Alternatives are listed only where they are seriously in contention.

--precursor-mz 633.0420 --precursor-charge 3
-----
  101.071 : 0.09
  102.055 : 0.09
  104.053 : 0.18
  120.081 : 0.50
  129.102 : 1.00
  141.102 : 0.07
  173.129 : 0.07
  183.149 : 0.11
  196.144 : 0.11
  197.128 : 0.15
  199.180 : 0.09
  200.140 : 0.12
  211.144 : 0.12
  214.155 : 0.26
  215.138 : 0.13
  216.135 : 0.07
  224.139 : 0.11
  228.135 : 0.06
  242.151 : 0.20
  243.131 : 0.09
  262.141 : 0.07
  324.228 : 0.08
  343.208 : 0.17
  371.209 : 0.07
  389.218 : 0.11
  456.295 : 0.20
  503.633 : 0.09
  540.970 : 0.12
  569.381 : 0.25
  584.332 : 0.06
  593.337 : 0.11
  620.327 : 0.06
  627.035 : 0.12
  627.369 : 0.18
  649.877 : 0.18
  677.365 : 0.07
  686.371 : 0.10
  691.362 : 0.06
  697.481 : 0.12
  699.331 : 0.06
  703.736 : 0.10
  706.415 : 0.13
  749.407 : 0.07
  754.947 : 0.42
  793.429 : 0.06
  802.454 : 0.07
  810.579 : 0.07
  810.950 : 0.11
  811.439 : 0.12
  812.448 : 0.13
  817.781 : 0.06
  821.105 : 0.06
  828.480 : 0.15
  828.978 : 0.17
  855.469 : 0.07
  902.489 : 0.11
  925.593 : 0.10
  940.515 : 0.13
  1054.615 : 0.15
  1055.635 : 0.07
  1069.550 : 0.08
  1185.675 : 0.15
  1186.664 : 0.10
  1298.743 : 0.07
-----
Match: QLFPLLMEDLKILPAR
P(correct): 0.99
Calculated mass: 1896.0907 Da
Precursor error: +7.1 ppm
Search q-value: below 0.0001
Protein: ROK family protein (Amuc_1094, B2UR35)
Protein positions: 280-295
Species: Akkermansia muciniphila
Observed mass: 1896.104 Da
Residues whose order the peaks leave open: Q1-L2, D9-L10, P14-R16
Fragment matches: immonium F at 120.081; y13(2+) at 754.947; a2 at 214.155; y5 at 569.381; b2 at 242.151; y4 at 456.295; prec-NH3(3+) at 627.369; immonium M at 104.053; y11(2+) at 649.877; y14(2+) 13C at 828.978; y3 at 343.208; y14(2+) at 828.480; y10 at 1185.675; y9 at 1054.615; y12(2+) at 706.415; PL internal at 211.144; y6 at 697.481; prec-H2O(3+) at 627.035; y10(2+) at 593.337; PL-CO internal at 183.149; b2-H2O at 224.139; b3 at 389.218; y8 at 925.593; a1 at 101.071; y13(3+) at 503.633; immonium E at 102.055; PLL internal at 324.228; b9-H2O at 1069.550; y11 at 1298.743; b3-H2O at 371.209; y10-H2O(2+) at 584.332

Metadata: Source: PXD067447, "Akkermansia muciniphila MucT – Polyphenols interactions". The analysed material came from Akkermansia muciniphila ATCC BAA-835. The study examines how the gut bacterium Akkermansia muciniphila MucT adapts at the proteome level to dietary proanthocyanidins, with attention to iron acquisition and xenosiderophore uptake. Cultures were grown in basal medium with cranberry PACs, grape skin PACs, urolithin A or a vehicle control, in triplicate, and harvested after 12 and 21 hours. Experimental condition: strain: MucT (ATCC BAA-835); material: cells; medium: basal medium; treatment: vehicle control; time: 21 h. Proteolytic enzyme: trypsin. These are HCD spectra acquired on Orbitrap Exploris 480.